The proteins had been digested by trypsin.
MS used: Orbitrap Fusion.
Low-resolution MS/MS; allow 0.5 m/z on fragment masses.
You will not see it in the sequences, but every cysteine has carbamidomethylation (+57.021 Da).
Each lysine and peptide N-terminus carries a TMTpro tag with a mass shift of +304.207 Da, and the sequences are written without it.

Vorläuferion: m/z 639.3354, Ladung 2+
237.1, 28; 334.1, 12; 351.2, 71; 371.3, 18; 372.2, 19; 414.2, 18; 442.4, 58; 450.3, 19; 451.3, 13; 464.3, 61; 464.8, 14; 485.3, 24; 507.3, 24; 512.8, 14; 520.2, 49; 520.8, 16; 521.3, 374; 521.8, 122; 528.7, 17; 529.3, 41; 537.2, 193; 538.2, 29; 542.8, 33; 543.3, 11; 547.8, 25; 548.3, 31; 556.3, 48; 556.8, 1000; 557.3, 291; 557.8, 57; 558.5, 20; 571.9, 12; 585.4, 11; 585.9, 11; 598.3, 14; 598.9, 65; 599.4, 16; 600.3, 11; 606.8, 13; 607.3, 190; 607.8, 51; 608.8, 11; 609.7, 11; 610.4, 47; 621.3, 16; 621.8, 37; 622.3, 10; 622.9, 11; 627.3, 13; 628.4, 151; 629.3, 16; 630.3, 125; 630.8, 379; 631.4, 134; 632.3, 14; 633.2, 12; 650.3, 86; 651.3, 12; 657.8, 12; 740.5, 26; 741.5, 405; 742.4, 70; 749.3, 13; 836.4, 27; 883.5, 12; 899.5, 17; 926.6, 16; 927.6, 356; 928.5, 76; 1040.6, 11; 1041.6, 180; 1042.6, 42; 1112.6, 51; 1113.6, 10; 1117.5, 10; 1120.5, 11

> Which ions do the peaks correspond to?
y2 237.1; y3 351.2; b1 442.4; b5^2+ 464.3; y4-17 520.2; b6^2+ 521.3; b2 529.3; y4 537.2; y4 13C 538.2; b7^2+ 556.8; b3-18 610.4; b3 628.4; b3 13C 629.3; precursor-18^2+ 630.3; y5 650.3; y5 13C 651.3; b4 741.5; b4 13C 742.4; y7 836.4; b5 927.6; b5 13C 928.5; b6 1041.6; b6 13C 1042.6; b7 1112.6; b7 13C 1113.6

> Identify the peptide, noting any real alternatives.
HSVLWNAM[Oxidation] - confident, 99%

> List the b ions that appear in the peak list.
b1, b2, b3, b4, b5, b6 and b7.